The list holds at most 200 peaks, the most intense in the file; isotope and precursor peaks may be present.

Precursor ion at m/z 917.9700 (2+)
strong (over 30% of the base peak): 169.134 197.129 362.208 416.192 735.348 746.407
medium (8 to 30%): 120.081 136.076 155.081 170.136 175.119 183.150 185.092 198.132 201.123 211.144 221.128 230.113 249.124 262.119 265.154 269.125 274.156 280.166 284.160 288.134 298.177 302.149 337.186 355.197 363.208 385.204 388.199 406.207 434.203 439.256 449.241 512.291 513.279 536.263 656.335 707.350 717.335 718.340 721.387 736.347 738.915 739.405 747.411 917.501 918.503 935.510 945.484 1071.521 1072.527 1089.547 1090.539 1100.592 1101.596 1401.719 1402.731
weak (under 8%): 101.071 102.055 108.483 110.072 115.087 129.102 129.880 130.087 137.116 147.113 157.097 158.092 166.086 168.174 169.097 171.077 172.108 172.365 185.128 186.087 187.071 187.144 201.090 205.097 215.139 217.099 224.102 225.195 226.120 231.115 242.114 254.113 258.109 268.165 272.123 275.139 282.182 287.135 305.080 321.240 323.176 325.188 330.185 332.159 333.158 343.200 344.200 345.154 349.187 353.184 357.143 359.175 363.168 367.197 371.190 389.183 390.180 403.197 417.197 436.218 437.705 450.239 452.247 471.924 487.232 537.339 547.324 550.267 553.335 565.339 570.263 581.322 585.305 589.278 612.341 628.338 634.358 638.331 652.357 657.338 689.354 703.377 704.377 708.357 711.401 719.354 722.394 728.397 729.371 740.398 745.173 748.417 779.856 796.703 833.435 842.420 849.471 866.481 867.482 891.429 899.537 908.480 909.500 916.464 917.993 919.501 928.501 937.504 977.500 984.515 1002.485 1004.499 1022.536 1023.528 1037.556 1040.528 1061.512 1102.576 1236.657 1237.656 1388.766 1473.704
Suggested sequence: TFGGAPGFPLGSPLSSPVF
Estimated probability: 0.99
Next best: none close
Precursor error: -2.6 ppm | Explained intensity: 45% | Bonds covered: 12 of 18 | Protein's organism: Homo sapiens | Precursor neutral mass: 1833.925 Da | Stretches of unproven order: T1-F2, P6-F8, P9-L10, P13-L14
Fragment ions: 120.081 imm F, 166.086 y1, 186.087 int. GGA, 221.128 a2, 224.102 int. GSP-18, 226.120 int. GAP, 242.114 int. GSP, 249.124 b2, 254.113 int. SSP-18, 262.119 int. FGG, 265.154 y2, 268.165 int. PLG, 272.123 int. SSP, 280.166 int. SPL-18, 284.160 int. SPV, 288.134 b3-18, 298.177 int. SPL, 302.149 int. PGF, 333.158 int. FGGA, 345.154 b4-18, 355.197 int. PLGS, 362.208 y3, 363.168 b4, 363.208 y3 isotope, 371.190 int. SSPV, 406.207 a5, 416.192 b5-18, 417.197 b5-18 isotope, 434.203 b5, 449.241 y4, 452.247 int. PLGSP, 536.263 y5, 570.263 b7-18, 707.350 a8, 708.357 a8 isotope, 717.335 b8-18, 718.340 b8-18 isotope, 728.397 y7-18, 735.348 b8, 736.347 b8 isotope, 746.407 y7, 747.411 y7 isotope, 748.417 y7 2nd isotope, 833.435 y8, 945.484 b10, 1002.485 b11, 1071.521 b12-18, 1072.527 b12-18 isotope, 1089.547 b12, 1100.592 y11, 1101.596 y11 isotope, 1401.719 y14, 1402.731 y14 isotope

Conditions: Organism of origin: Homo sapiens. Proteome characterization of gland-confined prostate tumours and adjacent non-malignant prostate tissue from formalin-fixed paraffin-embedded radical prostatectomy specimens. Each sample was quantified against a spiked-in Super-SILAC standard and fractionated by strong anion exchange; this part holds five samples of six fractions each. Sample conditions: material: prostate tissue, formalin-fixed paraffin-embedded; method: Super-SILAC spike-in standard, SAX fractionation, Q Exactive; extract: whole cell protein extract, FASP digest. For these spectra the fragmentation method was HCD.